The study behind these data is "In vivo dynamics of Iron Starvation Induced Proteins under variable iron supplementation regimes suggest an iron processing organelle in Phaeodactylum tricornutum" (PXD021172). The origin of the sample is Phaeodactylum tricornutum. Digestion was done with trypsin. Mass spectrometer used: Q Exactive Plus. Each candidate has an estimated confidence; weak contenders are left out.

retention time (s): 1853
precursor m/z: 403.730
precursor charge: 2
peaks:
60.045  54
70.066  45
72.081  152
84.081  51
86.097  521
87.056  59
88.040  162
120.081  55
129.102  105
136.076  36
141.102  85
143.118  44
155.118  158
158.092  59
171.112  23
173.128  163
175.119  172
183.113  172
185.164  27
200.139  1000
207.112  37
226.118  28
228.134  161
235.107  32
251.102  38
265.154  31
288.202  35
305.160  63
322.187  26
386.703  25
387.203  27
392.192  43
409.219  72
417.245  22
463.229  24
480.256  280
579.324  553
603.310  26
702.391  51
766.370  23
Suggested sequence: NIVASFR, confident, 99%
Modifications: none
Molecular formula: C36H59N11O10
Calculated mass: 805.4446 Da
Share of listed intensity explained: 72%
Bonds covered: 5 of 6
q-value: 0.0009
Source protein: PsbP C-terminal domain-containing protein (PTTT1_LOCUS44859, A0A8J9T4G4)
Location: 286-292
Species: Phaeodactylum tricornutum
Order not fixed by the main ion series: N1-I2
Labelled peaks: imm. S at 60.045 | imm. V at 72.081 | imm. L/I at 86.097 | a1 at 87.056 | imm. F at 120.081 | int(VA-CO) at 143.118 | y1-NH3 at 158.092 | int(VA) at 171.112 | y1 at 175.119 | a2 at 200.139 | int(SF-CO) at 207.112 | b2 at 228.134 | int(SF) at 235.107 | y2-NH3 at 305.160 | y2 at 322.187 | y3-NH3 at 392.192 | y3 at 409.219 | y4-NH3 at 463.229 | y4 at 480.256 | y5 at 579.324